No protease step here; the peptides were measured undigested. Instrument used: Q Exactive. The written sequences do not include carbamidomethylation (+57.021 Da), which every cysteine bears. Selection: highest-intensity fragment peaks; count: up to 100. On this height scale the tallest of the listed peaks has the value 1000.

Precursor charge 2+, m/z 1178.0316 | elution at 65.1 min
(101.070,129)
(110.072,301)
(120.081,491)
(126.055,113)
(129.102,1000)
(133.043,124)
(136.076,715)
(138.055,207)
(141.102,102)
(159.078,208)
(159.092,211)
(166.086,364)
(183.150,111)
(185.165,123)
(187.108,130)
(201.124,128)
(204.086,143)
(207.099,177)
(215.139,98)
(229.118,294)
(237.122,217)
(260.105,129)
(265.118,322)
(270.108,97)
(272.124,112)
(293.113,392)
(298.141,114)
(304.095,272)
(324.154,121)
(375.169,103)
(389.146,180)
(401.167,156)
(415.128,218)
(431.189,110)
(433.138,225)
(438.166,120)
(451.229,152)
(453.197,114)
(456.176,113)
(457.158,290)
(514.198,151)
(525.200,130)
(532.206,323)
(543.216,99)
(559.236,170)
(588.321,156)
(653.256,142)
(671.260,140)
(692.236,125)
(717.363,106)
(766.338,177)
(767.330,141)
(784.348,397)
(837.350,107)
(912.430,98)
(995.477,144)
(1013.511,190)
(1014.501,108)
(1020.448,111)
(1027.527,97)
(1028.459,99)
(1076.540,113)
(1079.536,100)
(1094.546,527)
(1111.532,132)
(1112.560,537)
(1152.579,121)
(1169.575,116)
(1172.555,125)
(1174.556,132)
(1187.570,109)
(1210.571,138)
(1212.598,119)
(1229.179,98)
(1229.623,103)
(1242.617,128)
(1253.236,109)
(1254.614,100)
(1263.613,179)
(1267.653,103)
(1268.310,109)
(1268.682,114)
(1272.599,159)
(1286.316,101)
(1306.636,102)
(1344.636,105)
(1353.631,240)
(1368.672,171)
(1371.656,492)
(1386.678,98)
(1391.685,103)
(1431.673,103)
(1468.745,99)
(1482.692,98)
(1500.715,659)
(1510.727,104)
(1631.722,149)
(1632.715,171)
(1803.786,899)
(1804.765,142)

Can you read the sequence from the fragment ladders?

Precursor: m/z 1178.0316; charge: 2+; neutral mass: 2354.049 Da.

Start at 19.018 (water plus a proton) and follow the y series from the C-terminus:
y1 166.086: +147.068 = F
y2 237.122: +71.036 = A
y3 324.154: +87.032 = S
y4 453.197: +129.043 = E
MH+ exceeds the last y ion by 1901.86, corresponding to a gap of unknown composition

b ladder, starting at 1.007 for a proton, read from the N-terminus:
b2 293.113: +292.106 = a gap (could be E + Y, in either order)
b3 456.176: +163.063 = Y
b4 543.216: +87.040 = S
b5 671.260: +128.044 = Q
b6 784.348: +113.088 = L/I
b7 912.430: +128.082 = K
b9 1112.560: +200.130 = a gap (could be L/I + S, or T + V, in either order)
b10 1272.599: +160.039 = C(+57.02)
b11 1371.656: +99.057 = V
b12 1500.715: +129.059 = E
b? 1803.786: +303.071 = a gap of unknown composition

Given the precursor mass, the b ion at 1803.786 and the y ion at 453.197 break bonds that are 99.08 apart: V

Result: <gap 292.106>YSQLK<gap 200.130>CVE<gap 303.071>VESAF, incomplete where a mass is shown. Read L as L or I.

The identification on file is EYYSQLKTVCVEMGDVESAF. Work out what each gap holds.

EY accounts for the 292.106 gap (calc. 292.106).
TV accounts for the 200.130 gap (calc. 200.116).
MGD accounts for the 303.071 gap (calc. 303.089).
Whole peptide: calculated 2354.045 Da, measured 2354.049.

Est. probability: 0.99
Marked peaks: immonium Q (101.070); immonium F (120.081); immonium C(cam) (133.043); immonium Y (136.076); int(SA) (159.078); y1 (166.086); int(TV) (201.124); int(VE) (229.118); y2 (237.122); int(VC) (260.105); a2 (265.118); int(GDV) (272.124); b2 (293.113); int(MGD) (304.095); y3 (324.154); int(CVE) (389.146); int(GDVE) (401.167); int(EMGD) (433.138); b3-H2O (438.166); y4 (453.197); b3 (456.176); b4-H2O (525.200); b4 (543.216); b5-H2O (653.256); b5 (671.260); b6-H2O (766.338); b6-NH3 (767.330); b6 (784.348); y8-H2O (837.350); b7 (912.430); b8-H2O (995.477); b9-H2O (1094.546); b9 (1112.560); b10 (1272.599); b11-H2O (1353.631); b11 (1371.656); b12-H2O (1482.692); b12 (1500.715); b13 (1631.722); b13 M+1 (1632.715); b15 (1803.786)